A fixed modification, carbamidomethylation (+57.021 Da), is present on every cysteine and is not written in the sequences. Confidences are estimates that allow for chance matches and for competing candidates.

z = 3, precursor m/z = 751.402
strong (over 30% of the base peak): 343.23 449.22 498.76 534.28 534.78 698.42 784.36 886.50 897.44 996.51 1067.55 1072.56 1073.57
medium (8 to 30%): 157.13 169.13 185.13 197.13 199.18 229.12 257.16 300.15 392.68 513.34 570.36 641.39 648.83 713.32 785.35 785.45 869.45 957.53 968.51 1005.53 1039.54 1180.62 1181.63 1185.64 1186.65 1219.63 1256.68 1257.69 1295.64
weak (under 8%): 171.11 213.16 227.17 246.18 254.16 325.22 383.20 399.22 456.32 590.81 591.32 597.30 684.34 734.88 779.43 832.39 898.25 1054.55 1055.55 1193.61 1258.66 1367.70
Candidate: RPEGSEGALVAIDATSGAGGLPVK
Conf.: very high
Molecular formula: C96H162N28O34 | Calculated mass: 2251.1808 Da | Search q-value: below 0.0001 | Protein: Phosphoserine aminotransferase (serC, A0A9R0P6B8) | Position in protein: 161-184 | Observed mass: 2251.184 Da | Order taken from the database: R1-P2, G4-G7, V23-K24
Fragment ions: 246.18 y2, 343.23 y3, 456.32 y4, 513.34 y5, 570.36 y6, 641.39 y7, 698.42 y8, 785.45 y9, 886.50 y10, 957.53 y11, 1072.56 y12, 1185.64 y13, 1256.68 y14, 254.16 b2, 383.20 b3, 713.32 b7, 784.36 b8, 392.68 b8++, 897.44 b9, 449.22 b9++, 996.51 b10, 498.76 b10++, 1067.55 b11, 534.28 b11++, 1180.62 b12, 590.81 b12++, 1295.64 b13, 325.22 y3-H2O, 1054.55 y12-H2O, 1055.55 y12-NH3, 1039.54 y23-H2O++, 869.45 a9, 157.13 internal AL-CO, 169.13 internal PV-CO, 171.11 internal VA, 185.13 internal AL, 197.13 internal PV, 213.16 internal LV, 229.12 internal ID, 300.15 internal AID, 399.22 internal VAID, 534.78 b11++ isotope, 1073.57 y12 isotope, 1186.65 y13 isotope

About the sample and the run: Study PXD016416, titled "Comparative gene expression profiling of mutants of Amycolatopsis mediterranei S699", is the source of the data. The sample derives from Amycolatopsis mediterranei S699. Cells lysed in SDS/DTT buffer with heat-freeze cycles and bead beating, acetone/TCA precipitation, trypsin digestion (in-solution or in-gel), nanoLC C18 reversed-phase with data-dependent MS/MS on an Orbitrap. Recorded for this sample: material: cells. The digestion used trypsin. MS used: Q Exactive.